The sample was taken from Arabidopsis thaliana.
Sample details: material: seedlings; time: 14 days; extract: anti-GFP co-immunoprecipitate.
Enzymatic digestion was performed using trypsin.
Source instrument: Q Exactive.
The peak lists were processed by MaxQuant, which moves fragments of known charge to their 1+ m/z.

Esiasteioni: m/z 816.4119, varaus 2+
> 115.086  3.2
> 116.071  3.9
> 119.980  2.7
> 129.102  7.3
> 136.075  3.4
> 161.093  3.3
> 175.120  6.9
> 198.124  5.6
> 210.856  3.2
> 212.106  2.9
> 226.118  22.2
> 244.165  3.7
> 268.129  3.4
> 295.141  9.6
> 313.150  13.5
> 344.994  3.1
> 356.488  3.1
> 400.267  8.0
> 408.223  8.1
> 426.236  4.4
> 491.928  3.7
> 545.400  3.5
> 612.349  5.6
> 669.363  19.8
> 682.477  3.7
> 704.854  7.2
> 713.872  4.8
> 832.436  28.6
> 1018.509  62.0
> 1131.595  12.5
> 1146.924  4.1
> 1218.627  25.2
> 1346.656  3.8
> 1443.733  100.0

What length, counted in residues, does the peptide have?
It contains 14 residues.

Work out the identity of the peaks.
129.10 (y1-H2O), 136.08 (imm Y), 161.09 (a2), 198.12 (int PQ-CO), 226.12 (int PQ), 244.17 (y2), 268.13 (b3-H2O), 295.14 (int PQS-H2O), 313.15 (int PQS), 400.27 (y3), 426.24 (int PQSI), 612.35 (y5), 669.36 (y6), 832.44 (y7), 1018.51 (y8), 1131.60 (y9), 1218.63 (y10), 1443.73 (y12)

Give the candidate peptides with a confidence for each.
STPQSIWYGPDRPK
Probability: 99%